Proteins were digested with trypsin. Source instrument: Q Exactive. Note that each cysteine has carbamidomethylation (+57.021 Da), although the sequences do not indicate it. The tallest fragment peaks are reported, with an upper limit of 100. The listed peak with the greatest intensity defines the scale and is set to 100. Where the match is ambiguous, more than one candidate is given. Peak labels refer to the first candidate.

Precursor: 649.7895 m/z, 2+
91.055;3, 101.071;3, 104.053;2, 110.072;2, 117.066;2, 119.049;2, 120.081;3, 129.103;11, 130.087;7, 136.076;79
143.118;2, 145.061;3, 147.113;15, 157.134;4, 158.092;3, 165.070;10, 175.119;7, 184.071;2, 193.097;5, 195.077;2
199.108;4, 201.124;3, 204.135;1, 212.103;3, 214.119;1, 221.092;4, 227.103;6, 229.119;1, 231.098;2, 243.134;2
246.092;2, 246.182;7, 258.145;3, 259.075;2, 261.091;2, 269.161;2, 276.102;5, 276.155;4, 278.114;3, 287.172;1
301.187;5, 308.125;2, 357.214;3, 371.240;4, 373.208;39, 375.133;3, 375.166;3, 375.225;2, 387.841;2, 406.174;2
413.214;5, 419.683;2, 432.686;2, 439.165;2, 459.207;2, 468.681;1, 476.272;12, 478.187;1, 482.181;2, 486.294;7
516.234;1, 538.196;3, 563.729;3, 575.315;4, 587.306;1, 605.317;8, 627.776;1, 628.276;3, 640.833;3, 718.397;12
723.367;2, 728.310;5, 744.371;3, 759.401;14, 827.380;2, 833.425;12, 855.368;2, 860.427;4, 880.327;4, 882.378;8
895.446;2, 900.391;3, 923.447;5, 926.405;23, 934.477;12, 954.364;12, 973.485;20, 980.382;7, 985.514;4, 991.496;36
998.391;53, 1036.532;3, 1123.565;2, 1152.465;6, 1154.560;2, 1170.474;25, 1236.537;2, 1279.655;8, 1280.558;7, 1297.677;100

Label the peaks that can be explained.
  147.113 y1
  276.155 y2
  373.208 y3
  486.294 y4
  860.427 y7
  276.102 b2
  439.165 b3
  1152.465 b9
  129.103 y1-H2O
  130.087 y1-NH3
  258.145 y2-H2O
  212.103 b2-CH4SO
  259.075 b2-NH3
  375.166 b3-CH4SO
  375.133 int NME
  406.174 int QYN
  538.196 int YNME
  101.071 imm Q
  104.053 imm M
  136.076 imm Y

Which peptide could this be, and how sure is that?
M[Oxidation]QYNMEIPEK
Match confidence: 0.90
Runners-up: none
Likely interfering peptide: SGYGTDLETEVK (2+, m/z 649.81): b2 145.061, y2 246.182, b3 308.125, y3 375.225, y4 476.272, y5 605.317, y6 718.397, y7 833.425, y8 934.477, y9 991.496, y10 1154.560